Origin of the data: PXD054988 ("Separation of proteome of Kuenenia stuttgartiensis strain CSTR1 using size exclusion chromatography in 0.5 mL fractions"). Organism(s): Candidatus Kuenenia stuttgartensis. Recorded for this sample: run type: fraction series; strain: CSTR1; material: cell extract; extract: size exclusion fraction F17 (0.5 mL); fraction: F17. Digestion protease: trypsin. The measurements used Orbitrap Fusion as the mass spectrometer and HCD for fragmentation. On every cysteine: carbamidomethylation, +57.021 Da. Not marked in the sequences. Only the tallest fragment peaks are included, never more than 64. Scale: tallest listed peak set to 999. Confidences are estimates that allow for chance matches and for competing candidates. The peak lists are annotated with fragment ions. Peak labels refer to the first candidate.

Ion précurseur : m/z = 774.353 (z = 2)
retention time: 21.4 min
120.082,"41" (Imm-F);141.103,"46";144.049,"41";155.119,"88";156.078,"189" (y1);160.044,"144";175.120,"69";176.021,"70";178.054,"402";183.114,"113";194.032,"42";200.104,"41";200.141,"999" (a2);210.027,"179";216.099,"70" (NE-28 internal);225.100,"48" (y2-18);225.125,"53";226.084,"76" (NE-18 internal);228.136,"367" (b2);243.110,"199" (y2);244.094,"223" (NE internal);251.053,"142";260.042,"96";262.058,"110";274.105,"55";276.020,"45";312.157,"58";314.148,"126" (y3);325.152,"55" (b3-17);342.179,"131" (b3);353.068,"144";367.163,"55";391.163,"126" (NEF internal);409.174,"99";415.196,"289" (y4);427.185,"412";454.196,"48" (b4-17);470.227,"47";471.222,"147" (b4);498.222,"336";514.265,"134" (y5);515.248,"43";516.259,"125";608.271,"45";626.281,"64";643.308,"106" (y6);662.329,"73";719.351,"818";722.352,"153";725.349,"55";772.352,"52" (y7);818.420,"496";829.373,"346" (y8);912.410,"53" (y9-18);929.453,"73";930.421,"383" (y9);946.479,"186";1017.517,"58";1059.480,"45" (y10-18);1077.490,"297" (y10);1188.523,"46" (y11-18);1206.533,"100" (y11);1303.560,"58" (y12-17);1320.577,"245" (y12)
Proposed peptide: NINEFTGEEVTASH
Conf.: 0.99
Mods: none | Monoisotopic mass: 1546.6900 Da | Share of listed intensity explained: 50% | Bond coverage: 12 of 13 | Neutral mass: 1546.691 Da | Specificity: one end was not made by the enzyme | Residues whose order the peaks leave open: N1-I2